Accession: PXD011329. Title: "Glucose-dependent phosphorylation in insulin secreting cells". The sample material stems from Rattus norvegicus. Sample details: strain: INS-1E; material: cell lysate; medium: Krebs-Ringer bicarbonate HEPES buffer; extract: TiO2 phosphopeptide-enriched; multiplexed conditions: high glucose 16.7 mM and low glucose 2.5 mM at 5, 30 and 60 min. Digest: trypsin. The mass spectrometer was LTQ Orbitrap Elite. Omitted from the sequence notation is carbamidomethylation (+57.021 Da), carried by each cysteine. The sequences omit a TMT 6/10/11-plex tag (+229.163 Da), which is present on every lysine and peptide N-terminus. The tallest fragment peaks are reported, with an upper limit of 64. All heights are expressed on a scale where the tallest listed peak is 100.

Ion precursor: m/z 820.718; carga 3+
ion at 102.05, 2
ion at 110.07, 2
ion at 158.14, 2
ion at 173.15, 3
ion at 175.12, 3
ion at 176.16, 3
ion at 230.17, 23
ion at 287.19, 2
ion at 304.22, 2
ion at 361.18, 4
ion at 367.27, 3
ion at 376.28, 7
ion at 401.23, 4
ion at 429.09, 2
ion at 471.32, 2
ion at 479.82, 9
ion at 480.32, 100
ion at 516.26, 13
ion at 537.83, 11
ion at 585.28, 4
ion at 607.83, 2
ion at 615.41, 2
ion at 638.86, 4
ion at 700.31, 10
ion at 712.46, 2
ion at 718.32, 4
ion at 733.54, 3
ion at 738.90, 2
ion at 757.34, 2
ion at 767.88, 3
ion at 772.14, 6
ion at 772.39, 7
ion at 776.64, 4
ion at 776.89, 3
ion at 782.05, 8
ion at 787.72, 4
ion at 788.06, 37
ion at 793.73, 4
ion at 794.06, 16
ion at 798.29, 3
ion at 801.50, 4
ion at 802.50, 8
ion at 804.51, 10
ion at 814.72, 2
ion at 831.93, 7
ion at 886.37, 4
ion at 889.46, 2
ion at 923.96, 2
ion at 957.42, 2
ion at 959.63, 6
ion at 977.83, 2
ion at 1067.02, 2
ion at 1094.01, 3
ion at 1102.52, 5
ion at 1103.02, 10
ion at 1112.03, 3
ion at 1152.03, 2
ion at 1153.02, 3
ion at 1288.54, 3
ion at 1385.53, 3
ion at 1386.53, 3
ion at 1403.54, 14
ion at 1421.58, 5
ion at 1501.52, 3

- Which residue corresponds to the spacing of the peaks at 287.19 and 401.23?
  The peaks are 114.04 apart, matching asparagine (N) with residue mass 114.04.

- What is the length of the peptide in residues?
  Residue count: 16.

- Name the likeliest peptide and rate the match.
  GNDS(+79.97)DGEAESDDPEKK [0.99]

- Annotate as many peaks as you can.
  102.05 Imm-E, 230.17 intact tag, 287.19 b1, 367.27 y2 2+, 376.28 y1, 401.23 b2, 471.32 y4-H2O 2+, 480.32 y4 2+, 516.26 b3, 537.83 y5 2+, 585.28 b4-H3PO4, 638.86 y7 2+, 700.31 b5-H3PO4, 733.54 y2, 738.90 y9 2+, 757.34 b6-H3PO4, 788.06 precursor-H3PO4 3+, 798.29 b5, 831.93 y11 2+, 886.37 b7-H3PO4, 923.96 y13-H3PO4 2+, 959.63 y4, 1403.54 b12-H3PO4, 1501.52 b12